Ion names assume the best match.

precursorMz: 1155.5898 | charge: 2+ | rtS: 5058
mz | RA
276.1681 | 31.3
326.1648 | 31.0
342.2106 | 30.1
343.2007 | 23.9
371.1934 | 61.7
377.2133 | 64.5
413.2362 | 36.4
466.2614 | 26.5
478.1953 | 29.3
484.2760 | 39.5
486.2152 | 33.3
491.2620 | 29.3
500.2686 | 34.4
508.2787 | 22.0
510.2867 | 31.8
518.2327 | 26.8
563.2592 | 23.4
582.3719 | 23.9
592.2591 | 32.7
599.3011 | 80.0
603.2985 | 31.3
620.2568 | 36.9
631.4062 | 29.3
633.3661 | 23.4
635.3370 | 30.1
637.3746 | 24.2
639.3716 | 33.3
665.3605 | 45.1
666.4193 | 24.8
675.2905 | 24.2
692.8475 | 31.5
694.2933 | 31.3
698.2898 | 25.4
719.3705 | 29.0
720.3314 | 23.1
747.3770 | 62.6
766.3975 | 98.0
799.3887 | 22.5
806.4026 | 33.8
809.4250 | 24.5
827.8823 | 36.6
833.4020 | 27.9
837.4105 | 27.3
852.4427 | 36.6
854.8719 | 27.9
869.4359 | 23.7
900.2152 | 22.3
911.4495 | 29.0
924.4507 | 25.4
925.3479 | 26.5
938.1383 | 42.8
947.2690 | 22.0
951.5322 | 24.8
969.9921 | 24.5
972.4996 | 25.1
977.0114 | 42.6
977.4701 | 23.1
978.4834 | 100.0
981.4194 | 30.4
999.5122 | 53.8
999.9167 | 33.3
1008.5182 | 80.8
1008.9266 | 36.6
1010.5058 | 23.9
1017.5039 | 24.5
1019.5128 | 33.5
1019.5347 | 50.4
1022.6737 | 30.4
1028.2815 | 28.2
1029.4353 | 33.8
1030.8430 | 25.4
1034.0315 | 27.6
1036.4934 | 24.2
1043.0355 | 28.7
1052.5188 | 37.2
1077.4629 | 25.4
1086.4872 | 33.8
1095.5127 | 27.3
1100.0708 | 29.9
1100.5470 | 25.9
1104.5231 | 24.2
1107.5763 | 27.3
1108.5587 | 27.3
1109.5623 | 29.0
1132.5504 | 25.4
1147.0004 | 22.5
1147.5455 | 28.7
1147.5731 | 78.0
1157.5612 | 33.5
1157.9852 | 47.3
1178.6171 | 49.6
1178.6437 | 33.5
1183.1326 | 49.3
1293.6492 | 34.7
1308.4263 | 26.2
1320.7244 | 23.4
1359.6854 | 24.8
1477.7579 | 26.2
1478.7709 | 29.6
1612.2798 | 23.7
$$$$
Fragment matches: y2 (276.1681) | y3 (377.2133) | y5 (637.3746) | y6 (766.3975) | y8 (1008.5182) | y9 (1107.5763) | y10 (1178.6171) | y11 (1293.6492) | y13 (1477.7579) | b4 (371.1934) | b5 (484.2760) | b6 (599.3011) | b8 (833.4020) | b11 (1132.5504) | b5-H2O (466.2614) | b10-H2O (999.5122) | internal-GELL (413.2362) | y13+i (1478.7709)
Rank 1: AGELLDFSLADAVNQEFLTTR (99%)
Elemental formula: C102H160N26O35 | Intensity explained: 24% | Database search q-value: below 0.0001 | Source protein: Desmin (DES, P17661) | Protein positions: 85-105 | Organism: Homo sapiens | Neutral mass: 2309.165 Da | Specificity: one end was not made by the enzyme | Residues whose order the peaks leave open: A1-L4, F7-S8, L9-A10, N14-Q15, F17-L18, T20-R21

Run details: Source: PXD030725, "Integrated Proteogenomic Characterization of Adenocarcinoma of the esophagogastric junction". Sample: Homo sapiens. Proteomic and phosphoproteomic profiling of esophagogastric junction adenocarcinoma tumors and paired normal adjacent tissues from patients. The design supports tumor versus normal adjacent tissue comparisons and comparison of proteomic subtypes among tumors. The sample: material: esophagogastric junction tissue. The digestion used trypsin. The instrument used was autoflex.